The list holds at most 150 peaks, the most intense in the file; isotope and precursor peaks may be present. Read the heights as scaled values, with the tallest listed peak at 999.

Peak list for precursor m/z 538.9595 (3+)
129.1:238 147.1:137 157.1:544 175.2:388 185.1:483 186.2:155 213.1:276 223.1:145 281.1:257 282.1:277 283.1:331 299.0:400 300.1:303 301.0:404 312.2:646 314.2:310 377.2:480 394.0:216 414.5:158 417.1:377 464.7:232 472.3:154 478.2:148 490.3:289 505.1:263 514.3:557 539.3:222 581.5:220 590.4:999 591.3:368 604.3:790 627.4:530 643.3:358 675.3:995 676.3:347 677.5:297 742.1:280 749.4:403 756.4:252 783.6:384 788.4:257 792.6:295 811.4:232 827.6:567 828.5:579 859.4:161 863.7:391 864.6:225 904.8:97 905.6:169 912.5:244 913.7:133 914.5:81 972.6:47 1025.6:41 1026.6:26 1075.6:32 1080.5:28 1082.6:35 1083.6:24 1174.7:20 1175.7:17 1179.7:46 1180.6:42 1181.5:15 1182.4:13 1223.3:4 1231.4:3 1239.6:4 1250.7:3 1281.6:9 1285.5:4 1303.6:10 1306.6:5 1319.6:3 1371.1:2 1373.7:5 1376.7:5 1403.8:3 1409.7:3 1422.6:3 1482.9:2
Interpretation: LAQQVCLAIANISDR
P(correct): 0.99
Modifications: none
Calculated mass: 1613.8559 Da
Backbone bonds with an ion: 11 of 14
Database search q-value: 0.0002
Protein match: Condensin complex subunit 1 (Ncapd2, Q8K2Z4)
Residues: 801-815
Species: Mus musculus
Order not fixed by the main ion series: L1-A2, S13-D14
Assigned peaks: y1 = 175.2; y3 = 377.2; y4 = 490.3; y5 = 604.3; y6 = 675.3; y7 = 788.4; y8 = 859.4; y9 = 972.6; y10 = 1075.6; y11 = 1174.7; b2 = 185.1; b6 = 643.3; b7 = 756.4; b8++ = 414.5; y4-H2O = 472.3; y1-H2O or a2 = 157.1; y6 iso1 = 676.3; y11 iso1 = 1175.7

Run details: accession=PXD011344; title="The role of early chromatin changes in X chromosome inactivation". Sample origin: Mus musculus. Sample conditions: strain: TX1072 female embryonic stem cell line or derived clone; material: embryonic stem cell nuclear extract; extract: anti-FLAG immunoprecipitation, on-bead digest. The enzyme used for digestion was trypsin. Instrument: Orbitrap Fusion, HCD. The fragment scans are low resolution (about ±0.5 m/z).